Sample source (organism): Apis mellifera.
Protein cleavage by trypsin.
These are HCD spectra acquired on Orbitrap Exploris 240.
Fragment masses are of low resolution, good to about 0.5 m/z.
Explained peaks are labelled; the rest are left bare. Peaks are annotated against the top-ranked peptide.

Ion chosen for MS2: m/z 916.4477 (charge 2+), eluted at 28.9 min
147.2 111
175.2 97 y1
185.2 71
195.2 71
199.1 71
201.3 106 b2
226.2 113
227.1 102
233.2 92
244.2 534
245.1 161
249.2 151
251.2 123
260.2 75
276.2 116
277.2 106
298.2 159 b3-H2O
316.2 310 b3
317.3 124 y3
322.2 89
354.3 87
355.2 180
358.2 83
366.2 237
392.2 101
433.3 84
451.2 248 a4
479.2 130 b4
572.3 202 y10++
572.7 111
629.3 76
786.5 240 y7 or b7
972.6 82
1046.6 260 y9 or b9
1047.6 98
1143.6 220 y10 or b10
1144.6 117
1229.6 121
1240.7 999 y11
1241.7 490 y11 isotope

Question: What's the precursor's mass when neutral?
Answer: The m/z less the proton mass (1.00728), all multiplied by 2, is 1830.881 Da.

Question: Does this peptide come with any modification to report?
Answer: No, none to report.

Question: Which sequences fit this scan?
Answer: LSDYIPPPYPNEEAAR
Confidence in the match: secure
Runners-up: -

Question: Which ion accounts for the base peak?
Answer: The signal at m/z 1240.7 corresponds to y11, namely the last 11 residues (PPPYPNEEAAR), charge 1+.

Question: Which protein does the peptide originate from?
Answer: Cytochrome c1, heme protein, mitochondrial (413605, A0A7M7R6S0), residues 153 to 168.